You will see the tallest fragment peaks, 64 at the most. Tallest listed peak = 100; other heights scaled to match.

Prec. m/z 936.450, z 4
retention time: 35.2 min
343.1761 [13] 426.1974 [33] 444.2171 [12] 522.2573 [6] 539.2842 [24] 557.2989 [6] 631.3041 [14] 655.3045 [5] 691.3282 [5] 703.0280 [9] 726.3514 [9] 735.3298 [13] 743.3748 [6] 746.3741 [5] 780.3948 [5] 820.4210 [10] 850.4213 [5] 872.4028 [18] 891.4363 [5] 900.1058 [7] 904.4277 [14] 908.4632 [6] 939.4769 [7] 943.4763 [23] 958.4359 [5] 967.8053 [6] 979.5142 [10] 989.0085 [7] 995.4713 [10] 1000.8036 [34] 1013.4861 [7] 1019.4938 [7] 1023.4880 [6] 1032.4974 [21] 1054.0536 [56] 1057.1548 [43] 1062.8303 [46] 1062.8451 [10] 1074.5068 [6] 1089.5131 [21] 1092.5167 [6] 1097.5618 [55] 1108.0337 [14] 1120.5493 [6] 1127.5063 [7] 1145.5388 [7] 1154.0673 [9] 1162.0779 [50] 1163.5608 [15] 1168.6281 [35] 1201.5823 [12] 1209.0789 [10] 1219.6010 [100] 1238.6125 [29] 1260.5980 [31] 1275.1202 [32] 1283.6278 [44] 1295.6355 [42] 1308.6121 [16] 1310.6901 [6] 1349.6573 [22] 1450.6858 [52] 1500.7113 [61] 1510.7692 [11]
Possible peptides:
  DNLTLWTSDMQDESPEEIKEAAAPKPAEEQKEI (good)
Cleavages seen: 12 of 32; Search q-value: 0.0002; Precursor neutral mass: 3741.771 Da; Order not shown by the fragments: D1-T4, T7-M10, P15-K19, E20-A21, P24-K25, P26-I33
Peak assignments:
426.1974 b_4-H2O
444.2171 b_4
539.2842 b_5-H2O
557.2989 b_5
703.0280 y_19^3
726.3514 b_6-NH3
743.3748 b_6
943.4763 y_8
1000.8036 y_27^3
1054.0536 y_19^2
1062.8303 y_28^3
1097.5618 y_20^2
1162.0779 y_21^2
1168.6281 y_10
1219.6010 y_22^2
1275.1202 y_23-NH3^2
1283.6278 y_23^2
1310.6901 y_12
1500.7113 y_27^2
1510.7692 y_14

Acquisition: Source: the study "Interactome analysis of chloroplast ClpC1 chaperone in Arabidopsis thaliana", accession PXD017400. Sample species: Arabidopsis thaliana. Sample details: material: rosette leaf, StrepTactin affinity eluate. For digestion, trypsin was used. Mass spectrometer: Q Exactive.